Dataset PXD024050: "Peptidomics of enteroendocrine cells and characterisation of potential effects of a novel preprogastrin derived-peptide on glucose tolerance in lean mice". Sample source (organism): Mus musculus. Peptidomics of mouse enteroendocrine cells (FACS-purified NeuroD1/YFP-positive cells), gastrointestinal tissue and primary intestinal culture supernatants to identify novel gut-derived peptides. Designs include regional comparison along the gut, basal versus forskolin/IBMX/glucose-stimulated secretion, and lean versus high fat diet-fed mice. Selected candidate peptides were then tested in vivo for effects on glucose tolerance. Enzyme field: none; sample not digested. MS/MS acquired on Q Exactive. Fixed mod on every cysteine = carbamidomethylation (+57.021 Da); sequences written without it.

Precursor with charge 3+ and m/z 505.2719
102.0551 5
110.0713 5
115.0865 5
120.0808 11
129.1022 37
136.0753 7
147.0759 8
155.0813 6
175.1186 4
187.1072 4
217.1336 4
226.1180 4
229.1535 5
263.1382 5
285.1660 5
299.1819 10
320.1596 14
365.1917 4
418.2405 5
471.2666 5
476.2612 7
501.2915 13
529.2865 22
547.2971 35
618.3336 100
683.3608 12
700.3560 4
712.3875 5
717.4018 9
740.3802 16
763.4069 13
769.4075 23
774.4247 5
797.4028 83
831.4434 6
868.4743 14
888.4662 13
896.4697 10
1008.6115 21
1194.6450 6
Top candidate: GARPFPGGGVAARPGF
Chance of being right: 99%
Close rivals: none
Molecular formula: C69H104N22O17 | Mass error: -0.7 ppm | Bond coverage: 10 of 15 | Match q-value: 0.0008 | Order taken from the database: G1-R3, P4-F5, P14-F16
Ions assigned: 120.08 -> immonium F, 155.08 -> int. PG, 285.17 -> b3, 299.18 -> int. AAR, 320.16 -> y3, 365.19 -> b4-NH3, 476.26 -> y4, 501.29 -> a5, 529.29 -> b5, 547.30 -> y5, 618.33 -> y6, 683.36 -> b7, 712.39 -> a8, 717.40 -> y7, 740.38 -> b8, 769.41 -> a9, 774.42 -> y8, 797.40 -> b9, 831.44 -> y9, 868.47 -> a10, 888.47 -> y10, 896.47 -> b10, 1194.65 -> b13